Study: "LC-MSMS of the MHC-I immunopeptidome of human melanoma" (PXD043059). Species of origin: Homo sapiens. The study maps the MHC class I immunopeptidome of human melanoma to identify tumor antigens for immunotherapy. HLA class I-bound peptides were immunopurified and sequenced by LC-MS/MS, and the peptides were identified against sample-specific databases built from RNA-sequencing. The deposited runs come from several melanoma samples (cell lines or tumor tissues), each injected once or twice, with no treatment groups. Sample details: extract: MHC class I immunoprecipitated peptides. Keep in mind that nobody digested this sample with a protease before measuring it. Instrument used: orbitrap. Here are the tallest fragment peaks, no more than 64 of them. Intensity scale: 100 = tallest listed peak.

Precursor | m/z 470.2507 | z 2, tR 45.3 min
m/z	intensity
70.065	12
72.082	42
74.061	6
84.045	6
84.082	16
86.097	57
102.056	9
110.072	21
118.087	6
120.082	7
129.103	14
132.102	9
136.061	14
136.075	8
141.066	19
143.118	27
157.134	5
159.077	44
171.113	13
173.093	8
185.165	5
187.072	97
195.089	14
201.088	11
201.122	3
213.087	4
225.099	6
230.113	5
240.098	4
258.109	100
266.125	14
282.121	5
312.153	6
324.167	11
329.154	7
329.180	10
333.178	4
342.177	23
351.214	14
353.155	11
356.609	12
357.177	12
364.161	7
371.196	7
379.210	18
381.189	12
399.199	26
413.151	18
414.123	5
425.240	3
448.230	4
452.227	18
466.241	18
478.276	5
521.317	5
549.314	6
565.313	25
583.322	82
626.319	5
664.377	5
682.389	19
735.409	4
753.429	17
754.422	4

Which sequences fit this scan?
GEAVLAGHSV
Confidence in the match: 99%

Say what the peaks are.
258.109  b3
187.072  b2
583.322  y6
86.097  imm. L/I
159.077  a2
72.082  imm. V
143.118  internal AV-28
399.199  y4
565.313  y6-18
342.177  y3
110.072  imm. H
682.389  y7
452.227  y5-18
379.210  internal LAGH
753.429  y8
266.125  internal AGH
195.089  internal GH
171.113  internal AV
357.177  b4
381.189  y4-18
324.167  y3-18
201.088  internal EA
353.155  internal AGHS
329.180  a4
102.056  imm. E
173.093  internal EA-28
84.045  imm. E-18
225.099  internal HS
118.087  y1
282.121  internal GHS
664.377  y7-18
230.113  a3
735.409  y8-18
240.098  b3-18

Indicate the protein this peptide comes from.
Phospholipid-transporting ATPase ABCA7 (ABCA7, Q8IZY2), residues 1849 to 1858.

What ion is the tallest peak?
Identity of m/z 258.109: b3 - the first 3 residues (GEA), charge 1+.

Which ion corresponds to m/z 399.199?
The peak at m/z 399.199 is the ion y4, which here means the last 4 residues (GHSV), charge 1+.